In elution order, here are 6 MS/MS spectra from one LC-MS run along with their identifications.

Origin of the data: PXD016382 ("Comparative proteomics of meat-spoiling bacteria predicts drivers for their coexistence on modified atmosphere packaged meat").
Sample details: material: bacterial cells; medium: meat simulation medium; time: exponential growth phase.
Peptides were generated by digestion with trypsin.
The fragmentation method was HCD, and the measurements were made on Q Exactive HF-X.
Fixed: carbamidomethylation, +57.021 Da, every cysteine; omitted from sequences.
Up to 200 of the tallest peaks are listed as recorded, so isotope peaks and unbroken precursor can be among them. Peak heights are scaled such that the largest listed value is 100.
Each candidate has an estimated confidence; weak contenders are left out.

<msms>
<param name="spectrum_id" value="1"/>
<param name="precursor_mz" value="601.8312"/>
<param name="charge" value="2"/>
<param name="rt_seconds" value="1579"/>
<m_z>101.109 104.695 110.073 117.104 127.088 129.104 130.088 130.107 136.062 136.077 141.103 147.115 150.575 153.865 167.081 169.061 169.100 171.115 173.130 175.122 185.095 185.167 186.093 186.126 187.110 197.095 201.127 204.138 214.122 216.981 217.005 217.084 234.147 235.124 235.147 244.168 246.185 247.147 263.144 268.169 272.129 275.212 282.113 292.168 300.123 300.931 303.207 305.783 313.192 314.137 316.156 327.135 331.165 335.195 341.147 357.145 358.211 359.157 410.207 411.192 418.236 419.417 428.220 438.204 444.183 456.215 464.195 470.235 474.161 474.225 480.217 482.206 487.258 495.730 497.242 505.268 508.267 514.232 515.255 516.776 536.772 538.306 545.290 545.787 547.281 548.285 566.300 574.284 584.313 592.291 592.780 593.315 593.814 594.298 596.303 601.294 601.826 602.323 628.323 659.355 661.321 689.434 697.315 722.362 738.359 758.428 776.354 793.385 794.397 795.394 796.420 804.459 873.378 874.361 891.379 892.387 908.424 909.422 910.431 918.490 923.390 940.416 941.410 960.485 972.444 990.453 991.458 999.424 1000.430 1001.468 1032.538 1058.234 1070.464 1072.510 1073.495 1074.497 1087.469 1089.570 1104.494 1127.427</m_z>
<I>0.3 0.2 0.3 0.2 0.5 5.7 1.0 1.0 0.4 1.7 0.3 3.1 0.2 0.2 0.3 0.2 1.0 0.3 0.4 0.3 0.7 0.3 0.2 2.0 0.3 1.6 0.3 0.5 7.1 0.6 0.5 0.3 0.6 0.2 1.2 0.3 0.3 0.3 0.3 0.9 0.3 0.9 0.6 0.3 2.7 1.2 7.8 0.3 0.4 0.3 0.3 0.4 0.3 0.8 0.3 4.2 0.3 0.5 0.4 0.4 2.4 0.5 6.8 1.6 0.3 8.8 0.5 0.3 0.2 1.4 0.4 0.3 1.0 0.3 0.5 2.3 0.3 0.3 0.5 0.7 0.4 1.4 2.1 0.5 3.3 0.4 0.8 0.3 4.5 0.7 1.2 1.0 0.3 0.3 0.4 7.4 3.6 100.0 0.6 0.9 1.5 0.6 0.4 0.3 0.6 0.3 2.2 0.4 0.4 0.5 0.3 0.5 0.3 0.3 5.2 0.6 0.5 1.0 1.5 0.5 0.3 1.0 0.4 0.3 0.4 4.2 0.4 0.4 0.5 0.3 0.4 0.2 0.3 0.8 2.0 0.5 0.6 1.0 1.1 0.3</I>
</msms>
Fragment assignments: y1 147.115, y2 275.212, y6 689.434, y7 804.459, y9 1032.538, y9++ 516.776, y10 1089.570, y10++ 545.290, b2 171.115, b5 514.232, y1-H2O 129.104, y1-NH3 130.088, y9-NH3++ 508.267, y10-NH3++ 536.772, b9-H2O 910.431, prec-NH3++ 593.315, imm(K) 101.109, y1-H2O iso1 130.107, y10++ iso1 545.787, prec-NH3++ iso1 593.814
Sequence: IGNNDSDVIKK, strong
Likely also present: VNVDDNPDTSK (2+), giving b2 214.122, y2 234.147, b3 313.192, y3 335.195, b4 428.220, y5 547.281, y6 661.321, y7 776.354, y8 891.379, y9 990.453, y10 1104.494

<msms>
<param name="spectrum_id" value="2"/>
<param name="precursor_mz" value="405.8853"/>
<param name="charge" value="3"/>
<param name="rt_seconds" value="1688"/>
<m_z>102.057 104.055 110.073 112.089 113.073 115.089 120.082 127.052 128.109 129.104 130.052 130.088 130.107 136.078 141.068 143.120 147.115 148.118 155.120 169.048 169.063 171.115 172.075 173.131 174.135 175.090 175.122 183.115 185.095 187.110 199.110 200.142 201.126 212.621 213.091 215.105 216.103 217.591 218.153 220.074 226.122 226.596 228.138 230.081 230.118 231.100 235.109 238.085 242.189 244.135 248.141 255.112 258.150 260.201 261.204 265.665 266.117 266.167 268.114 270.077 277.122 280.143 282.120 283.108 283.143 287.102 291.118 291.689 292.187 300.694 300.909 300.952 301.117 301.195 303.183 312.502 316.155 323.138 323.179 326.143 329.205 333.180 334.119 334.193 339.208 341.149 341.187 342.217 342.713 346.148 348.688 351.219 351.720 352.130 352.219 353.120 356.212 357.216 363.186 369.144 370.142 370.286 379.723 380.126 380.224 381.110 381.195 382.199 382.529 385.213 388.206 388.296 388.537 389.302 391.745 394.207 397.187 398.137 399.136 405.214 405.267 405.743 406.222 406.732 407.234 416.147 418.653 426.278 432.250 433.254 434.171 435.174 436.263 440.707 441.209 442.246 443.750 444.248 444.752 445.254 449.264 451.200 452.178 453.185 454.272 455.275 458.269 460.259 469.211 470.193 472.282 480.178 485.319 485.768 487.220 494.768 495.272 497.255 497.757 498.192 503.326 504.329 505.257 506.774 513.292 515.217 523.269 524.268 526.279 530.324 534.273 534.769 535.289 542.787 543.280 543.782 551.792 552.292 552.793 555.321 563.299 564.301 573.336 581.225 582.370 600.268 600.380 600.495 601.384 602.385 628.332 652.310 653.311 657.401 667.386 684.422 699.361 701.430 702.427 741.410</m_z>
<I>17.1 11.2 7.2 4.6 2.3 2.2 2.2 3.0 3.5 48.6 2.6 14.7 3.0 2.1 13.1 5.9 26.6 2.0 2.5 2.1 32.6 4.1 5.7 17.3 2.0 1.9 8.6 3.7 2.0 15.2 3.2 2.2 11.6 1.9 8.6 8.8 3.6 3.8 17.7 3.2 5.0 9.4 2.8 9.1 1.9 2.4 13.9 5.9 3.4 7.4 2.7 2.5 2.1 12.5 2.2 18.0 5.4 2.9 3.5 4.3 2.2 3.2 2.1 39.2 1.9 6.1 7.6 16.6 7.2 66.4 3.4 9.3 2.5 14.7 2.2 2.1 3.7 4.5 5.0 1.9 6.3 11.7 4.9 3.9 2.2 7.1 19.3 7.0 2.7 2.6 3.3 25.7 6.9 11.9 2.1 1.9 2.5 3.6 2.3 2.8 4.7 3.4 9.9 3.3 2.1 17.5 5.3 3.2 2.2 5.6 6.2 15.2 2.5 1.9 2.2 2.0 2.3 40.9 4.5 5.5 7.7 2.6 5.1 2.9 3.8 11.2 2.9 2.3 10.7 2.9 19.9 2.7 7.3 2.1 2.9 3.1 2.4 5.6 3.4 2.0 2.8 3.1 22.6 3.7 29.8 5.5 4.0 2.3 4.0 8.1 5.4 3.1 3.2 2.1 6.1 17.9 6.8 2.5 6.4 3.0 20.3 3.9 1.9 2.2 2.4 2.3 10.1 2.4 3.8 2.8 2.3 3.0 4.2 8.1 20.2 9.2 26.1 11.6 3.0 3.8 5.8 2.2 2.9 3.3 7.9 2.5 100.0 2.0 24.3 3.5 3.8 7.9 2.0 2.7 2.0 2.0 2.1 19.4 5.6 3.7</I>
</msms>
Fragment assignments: y1 147.115, y2 260.201, y3 388.296, y4 503.326, y5 600.380, y5++ 300.694, y6 701.430, y6++ 351.219, y8++ 458.269, b3 301.117, b4 416.147, b5 515.217, y1-H2O 129.104, y1-NH3 130.088, y2-H2O 242.189, y3-H2O 370.286, y4-H2O 485.319, y5-H2O 582.370, y5-H2O++ 291.689, y6-H2O++ 342.217, y7-H2O++ 391.745, y8-H2O++ 449.264, y9-NH3++ 506.774, y10-NH3++ 535.289, b2-H2O 169.063, b3-H2O 283.108, b4-H2O 398.137, b5-NH3 498.192, a1 102.057, a5 487.220, GND internal 287.102, DVT internal 316.155, PDK internal 341.187, DKL internal 357.216, PDKL internal 454.272, y1-H2O iso1 130.107, y1 iso1 148.118, y2 iso1 261.204, y6++ iso1 351.720, y6++ iso2 352.219, y3 iso1 389.302, b4-H2O iso1 399.136, PDKL internal iso1 455.275, y4 iso1 504.329, y5 iso1 601.384, y5 iso2 602.385, y6 iso1 702.427
Sequence: EGNDVTPDKLK, very strong
Likely also present: AAHTAAEMVDAK (3+), giving y2 218.153, b3 280.143, y3 333.180, b4 381.195, y4 432.250, b6 523.269, b7 652.310

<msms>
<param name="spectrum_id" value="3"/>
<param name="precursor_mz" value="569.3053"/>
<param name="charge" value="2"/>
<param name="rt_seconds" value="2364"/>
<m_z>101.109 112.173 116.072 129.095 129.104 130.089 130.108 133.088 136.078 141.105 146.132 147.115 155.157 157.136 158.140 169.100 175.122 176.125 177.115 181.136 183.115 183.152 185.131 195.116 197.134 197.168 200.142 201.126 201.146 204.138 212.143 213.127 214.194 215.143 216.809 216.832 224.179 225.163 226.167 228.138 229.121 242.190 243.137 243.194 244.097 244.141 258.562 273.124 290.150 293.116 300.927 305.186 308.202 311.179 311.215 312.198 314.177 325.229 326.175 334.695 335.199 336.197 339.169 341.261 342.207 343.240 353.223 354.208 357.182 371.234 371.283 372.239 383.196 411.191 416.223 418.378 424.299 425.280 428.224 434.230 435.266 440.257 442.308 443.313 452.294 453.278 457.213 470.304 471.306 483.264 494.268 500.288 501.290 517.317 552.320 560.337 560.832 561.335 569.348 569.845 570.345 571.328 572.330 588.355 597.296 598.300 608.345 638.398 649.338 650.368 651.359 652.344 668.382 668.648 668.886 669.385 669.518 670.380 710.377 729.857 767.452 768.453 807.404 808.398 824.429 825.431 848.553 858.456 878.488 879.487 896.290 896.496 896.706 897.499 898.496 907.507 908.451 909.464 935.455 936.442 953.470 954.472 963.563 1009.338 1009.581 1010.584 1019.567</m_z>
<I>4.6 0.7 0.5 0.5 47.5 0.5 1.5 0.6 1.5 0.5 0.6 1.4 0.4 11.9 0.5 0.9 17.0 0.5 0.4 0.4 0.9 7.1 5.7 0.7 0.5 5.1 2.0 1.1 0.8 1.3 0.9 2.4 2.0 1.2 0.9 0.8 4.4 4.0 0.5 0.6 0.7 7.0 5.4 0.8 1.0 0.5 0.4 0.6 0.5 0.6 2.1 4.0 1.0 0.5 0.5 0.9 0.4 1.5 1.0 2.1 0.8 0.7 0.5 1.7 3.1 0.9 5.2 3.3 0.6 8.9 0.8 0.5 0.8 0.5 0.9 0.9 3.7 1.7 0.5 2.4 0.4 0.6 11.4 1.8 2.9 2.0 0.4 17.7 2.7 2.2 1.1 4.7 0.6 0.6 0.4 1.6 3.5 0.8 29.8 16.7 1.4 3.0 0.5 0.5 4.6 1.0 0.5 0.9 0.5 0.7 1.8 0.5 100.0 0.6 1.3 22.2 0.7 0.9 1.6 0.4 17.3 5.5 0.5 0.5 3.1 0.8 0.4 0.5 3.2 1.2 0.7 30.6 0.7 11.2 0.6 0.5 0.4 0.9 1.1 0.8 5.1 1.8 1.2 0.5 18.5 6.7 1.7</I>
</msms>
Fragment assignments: y1 147.115, y2 204.138, y3 305.186, y4 434.230, y5 597.296, y6 710.377, y7 824.429, y8 953.470, b2 185.131, b3 314.177, b4 428.224, y1-H2O 129.104, y1-NH3 130.089, y4-H2O 416.223, y5-H2O++ 290.150, y7-NH3 807.404, y8-H2O 935.455, y8-NH3 936.442, b4-NH3 411.191, a2 157.136, imm(K) 101.109, imm(Y) 136.078, y1-H2O iso1 130.108, a2 iso1 158.140, y5 iso1 598.300, y7 iso1 825.431, y8 iso1 954.472
Sequence: ALENLYETGK, strong
Likely also present: KLEVPAPIDR (2+), giving y1 175.122, b2 242.190, b3 371.234, b4 470.304, y4 500.288, y5 571.328, b6 638.398, y6 668.382, y7 767.452, y8 896.496, b9 963.563, y9 1009.581

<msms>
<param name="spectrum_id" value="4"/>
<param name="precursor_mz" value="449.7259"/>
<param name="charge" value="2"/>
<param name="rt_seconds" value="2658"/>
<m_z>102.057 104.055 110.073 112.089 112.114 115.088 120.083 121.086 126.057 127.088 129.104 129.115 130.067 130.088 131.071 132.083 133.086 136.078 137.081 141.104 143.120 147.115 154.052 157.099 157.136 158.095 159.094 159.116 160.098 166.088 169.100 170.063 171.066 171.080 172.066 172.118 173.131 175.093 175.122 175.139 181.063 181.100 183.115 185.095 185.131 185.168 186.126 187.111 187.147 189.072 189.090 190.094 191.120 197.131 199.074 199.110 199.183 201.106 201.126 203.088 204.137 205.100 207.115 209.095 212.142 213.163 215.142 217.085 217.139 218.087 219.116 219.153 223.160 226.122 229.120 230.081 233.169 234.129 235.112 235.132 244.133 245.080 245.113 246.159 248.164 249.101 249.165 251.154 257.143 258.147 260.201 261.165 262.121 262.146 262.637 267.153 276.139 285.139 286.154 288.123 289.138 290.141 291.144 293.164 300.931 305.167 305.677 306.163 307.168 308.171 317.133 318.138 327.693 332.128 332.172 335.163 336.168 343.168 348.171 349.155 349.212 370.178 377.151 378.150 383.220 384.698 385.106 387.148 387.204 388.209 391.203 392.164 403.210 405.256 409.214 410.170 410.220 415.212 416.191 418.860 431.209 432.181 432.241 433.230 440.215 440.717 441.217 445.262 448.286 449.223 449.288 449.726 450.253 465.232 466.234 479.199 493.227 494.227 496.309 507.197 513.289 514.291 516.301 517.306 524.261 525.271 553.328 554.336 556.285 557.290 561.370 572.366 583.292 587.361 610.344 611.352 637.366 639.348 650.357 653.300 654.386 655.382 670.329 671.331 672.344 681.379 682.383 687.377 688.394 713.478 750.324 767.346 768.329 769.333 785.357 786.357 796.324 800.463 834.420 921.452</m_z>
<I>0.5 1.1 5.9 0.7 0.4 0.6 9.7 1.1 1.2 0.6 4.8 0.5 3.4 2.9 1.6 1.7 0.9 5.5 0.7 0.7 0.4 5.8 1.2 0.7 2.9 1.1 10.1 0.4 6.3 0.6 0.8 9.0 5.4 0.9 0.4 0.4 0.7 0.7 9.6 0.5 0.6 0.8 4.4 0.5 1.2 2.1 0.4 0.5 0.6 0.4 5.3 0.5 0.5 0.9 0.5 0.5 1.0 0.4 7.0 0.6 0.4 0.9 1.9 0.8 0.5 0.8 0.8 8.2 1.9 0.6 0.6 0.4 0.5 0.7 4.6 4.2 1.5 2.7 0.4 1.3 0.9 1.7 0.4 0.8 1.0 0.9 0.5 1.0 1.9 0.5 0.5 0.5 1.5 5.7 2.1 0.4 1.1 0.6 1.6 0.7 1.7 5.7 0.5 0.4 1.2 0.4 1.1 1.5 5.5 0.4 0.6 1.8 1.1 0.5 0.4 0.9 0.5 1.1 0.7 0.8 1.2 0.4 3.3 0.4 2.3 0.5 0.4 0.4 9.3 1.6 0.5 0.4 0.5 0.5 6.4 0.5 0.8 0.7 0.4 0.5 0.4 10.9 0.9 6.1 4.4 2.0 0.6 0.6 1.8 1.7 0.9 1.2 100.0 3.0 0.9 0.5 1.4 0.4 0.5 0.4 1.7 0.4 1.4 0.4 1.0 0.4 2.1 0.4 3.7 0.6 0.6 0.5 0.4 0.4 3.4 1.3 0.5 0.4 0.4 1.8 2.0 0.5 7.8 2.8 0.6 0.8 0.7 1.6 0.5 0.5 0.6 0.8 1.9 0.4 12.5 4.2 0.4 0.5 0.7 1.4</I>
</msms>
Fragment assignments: y1 147.115, y2 262.146, y3 409.214, y4 556.285, y5 670.329, y6 785.357, b2 229.120, b3 343.168, y1-H2O 129.104, y1-NH3 130.088, y2-H2O 244.133, y2-NH3 245.113, y3-H2O 391.203, y5-NH3 653.300, y6-H2O 767.346, y6-NH3 768.329, a2 201.126, prec++ 449.726, DNF internal 377.151, imm(F) 120.083, imm(F) iso1 121.086, y3 iso1 410.220, y4 iso1 557.290, y5 iso1 671.331, y6-NH3 iso1 769.333, y6 iso1 786.357
Sequence: LDNFFDK, very strong

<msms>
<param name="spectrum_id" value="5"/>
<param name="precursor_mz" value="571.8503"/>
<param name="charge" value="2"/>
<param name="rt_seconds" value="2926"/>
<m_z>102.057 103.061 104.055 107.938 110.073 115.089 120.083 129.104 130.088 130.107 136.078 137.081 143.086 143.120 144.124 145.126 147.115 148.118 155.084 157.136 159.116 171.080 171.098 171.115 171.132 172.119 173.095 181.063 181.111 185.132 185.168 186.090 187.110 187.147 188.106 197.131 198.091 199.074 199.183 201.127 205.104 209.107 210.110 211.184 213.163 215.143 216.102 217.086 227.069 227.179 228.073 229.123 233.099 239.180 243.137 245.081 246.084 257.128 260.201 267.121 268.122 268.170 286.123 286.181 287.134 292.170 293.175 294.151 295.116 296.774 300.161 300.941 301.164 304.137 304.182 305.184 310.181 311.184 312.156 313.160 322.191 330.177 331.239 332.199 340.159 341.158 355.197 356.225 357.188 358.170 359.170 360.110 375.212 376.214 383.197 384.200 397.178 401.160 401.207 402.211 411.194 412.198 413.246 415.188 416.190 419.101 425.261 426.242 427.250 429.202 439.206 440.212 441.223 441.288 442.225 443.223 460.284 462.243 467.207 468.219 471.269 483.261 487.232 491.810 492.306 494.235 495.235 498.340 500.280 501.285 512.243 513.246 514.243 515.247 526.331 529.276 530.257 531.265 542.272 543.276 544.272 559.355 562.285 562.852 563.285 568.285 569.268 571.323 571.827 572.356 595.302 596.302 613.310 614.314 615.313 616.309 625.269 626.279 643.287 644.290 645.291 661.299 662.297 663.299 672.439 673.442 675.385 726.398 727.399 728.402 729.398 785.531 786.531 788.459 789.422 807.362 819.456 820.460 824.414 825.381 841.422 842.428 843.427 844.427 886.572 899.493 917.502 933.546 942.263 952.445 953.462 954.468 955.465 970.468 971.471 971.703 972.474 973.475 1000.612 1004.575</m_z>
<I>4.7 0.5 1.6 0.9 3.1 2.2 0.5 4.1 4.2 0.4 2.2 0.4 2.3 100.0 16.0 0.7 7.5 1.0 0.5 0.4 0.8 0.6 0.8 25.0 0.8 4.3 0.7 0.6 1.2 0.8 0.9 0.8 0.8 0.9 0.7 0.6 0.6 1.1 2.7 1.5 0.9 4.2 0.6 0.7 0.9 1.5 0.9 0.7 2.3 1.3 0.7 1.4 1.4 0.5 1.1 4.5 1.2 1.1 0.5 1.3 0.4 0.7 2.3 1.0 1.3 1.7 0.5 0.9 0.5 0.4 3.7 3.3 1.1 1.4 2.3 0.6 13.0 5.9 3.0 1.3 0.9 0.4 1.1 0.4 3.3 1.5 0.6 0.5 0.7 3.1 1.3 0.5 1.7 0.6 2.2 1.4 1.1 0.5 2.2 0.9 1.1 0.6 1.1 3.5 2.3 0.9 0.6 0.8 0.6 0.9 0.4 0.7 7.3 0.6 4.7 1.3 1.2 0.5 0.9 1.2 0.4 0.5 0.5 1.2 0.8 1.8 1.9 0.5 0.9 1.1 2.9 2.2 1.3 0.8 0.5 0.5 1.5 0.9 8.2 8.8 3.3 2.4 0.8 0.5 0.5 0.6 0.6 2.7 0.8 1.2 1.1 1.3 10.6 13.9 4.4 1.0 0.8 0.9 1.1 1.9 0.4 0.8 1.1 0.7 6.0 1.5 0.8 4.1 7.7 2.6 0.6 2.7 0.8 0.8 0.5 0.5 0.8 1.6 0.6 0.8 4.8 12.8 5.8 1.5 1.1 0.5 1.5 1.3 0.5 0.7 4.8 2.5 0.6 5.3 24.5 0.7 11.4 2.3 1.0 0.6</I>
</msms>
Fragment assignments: y1 147.115, y2 260.201, y3 331.239, y4 460.284, y5 559.355, y6 672.439, y7 785.531, y8 886.572, y9 1000.612, b2 143.086, b3 257.128, y1-H2O 129.104, y1-NH3 130.088, y9-H2O++ 491.810, a2 115.089, imm(E) 102.057, imm(E) iso1 103.061, y1-H2O iso1 130.107, y1 iso1 148.118, y6 iso1 673.442, y7 iso1 786.531
Sequence: AANTILVEAIK, strong
Likely also present: HALPFLSPMK (2+), giving b2 209.107, b3 322.191, y3 375.212, y4 462.243, y7 819.456

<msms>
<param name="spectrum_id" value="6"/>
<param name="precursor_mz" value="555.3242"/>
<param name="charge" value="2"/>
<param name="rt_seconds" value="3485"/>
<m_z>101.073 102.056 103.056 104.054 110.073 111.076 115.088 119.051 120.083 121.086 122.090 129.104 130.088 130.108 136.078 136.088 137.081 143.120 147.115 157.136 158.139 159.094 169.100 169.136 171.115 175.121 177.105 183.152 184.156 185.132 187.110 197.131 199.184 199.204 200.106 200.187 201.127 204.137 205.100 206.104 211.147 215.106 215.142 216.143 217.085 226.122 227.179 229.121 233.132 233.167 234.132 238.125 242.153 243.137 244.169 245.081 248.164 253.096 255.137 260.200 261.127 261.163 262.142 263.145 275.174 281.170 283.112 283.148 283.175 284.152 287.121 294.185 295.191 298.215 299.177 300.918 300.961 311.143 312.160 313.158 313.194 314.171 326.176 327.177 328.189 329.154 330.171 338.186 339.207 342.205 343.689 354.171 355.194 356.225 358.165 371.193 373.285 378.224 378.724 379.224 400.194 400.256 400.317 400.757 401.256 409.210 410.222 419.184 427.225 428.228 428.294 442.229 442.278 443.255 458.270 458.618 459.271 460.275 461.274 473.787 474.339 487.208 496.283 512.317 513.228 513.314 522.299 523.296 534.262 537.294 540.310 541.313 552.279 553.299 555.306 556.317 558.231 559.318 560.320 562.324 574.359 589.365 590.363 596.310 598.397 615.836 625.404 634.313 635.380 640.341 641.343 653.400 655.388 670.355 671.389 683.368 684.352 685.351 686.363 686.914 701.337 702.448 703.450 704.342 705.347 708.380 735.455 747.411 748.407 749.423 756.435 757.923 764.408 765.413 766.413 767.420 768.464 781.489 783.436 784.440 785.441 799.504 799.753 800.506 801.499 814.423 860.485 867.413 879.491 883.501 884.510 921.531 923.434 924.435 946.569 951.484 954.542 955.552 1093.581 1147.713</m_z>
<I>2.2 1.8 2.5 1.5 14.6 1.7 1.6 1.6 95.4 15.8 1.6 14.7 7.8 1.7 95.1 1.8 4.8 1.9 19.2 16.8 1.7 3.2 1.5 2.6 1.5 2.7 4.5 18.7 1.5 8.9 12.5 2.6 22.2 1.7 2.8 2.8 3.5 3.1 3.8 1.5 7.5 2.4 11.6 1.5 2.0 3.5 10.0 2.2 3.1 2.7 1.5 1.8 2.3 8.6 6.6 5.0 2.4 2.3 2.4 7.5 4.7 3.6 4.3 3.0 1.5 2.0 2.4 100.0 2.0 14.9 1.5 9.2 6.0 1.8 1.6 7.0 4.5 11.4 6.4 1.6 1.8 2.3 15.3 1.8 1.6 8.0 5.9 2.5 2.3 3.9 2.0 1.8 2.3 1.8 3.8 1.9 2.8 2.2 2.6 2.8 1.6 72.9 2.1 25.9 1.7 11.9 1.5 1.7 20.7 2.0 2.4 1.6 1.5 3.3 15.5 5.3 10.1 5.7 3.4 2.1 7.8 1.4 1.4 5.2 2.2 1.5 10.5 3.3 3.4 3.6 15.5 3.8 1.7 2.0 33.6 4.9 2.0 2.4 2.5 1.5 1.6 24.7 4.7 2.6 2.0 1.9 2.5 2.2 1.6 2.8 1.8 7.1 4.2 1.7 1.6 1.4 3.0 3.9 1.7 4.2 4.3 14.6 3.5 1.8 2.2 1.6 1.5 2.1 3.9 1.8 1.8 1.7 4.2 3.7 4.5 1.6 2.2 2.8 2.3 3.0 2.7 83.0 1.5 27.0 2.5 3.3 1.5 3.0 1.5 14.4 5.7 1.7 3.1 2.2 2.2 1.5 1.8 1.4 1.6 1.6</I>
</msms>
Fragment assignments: y1 147.115, y2 260.200, y3 373.285, y4 474.339, y5 589.365, y6 702.448, y7 799.504, y7++ 400.256, y8 946.569, y8++ 473.787, b2 311.143, y1-H2O 129.104, y1-NH3 130.088, y7-H2O 781.489, a2 283.148, PI-CO internal 183.152, TI-H2O internal 197.131, IL-CO internal 199.184, ID-CO internal 201.127, PI internal 211.147, TI internal 215.142, DT internal 217.085, IL internal 227.179, ID internal 229.121, IDT-H2O internal 312.160, PID internal 326.176, IDT internal 330.171, PIDT internal 427.225, IDTI internal 443.255, PIDTI internal 540.310, PIDTIL internal 653.400, imm(F) 120.083, imm(Y) 136.078, imm(F) iso1 121.086, imm(F) iso2 122.090, y1-H2O iso1 130.108, imm(Y) iso1 137.081, PI-CO internal iso1 184.156, IL-CO internal iso1 200.187, TI internal iso1 216.143, a2 iso1 284.152, PID internal iso1 327.177, y7++ iso1 400.757, y7++ iso2 401.256, PIDT internal iso1 428.228, PIDTI internal iso1 541.313, y5 iso1 590.363, y6 iso1 703.450, y7 iso1 800.506
Sequence: YFPIDTILK, very strong